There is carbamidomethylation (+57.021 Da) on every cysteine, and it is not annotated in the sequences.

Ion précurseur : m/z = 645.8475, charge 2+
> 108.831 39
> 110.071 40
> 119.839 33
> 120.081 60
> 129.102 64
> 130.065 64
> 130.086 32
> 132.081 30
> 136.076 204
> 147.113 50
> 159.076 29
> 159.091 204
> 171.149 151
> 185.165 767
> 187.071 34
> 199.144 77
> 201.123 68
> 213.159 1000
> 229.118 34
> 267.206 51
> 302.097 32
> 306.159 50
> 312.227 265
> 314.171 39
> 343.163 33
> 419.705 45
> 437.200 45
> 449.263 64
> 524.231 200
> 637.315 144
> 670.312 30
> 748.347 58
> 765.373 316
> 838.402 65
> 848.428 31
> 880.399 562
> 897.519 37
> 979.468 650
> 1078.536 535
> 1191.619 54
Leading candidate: VLVVDQLSMRM
Match confidence: secure
PTMs: none
Calculated mass: 1289.6836 Da
Cleavages seen: 9 of 10
Measured neutral mass: 1289.680 Da
Stretches of unproven order: R10-M11
Fragment matches:
mz,ion
306.159,y2
437.200,y3
524.231,y4
637.315,y5
765.373,y6
880.399,y7
979.468,y8
1078.536,y9
1191.619,y10
213.159,b2
312.227,b3
748.347,y6-NH3
185.165,a2
171.149,internal VV-CO
199.144,internal VV
201.123,internal LS
314.171,internal VVD
343.163,internal VDQ

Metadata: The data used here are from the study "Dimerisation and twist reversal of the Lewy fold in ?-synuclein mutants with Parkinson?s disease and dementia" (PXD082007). Sample source (organism): Homo sapiens. The proteins underwent trypsin digestion. How were the ions fragmented? By HCD.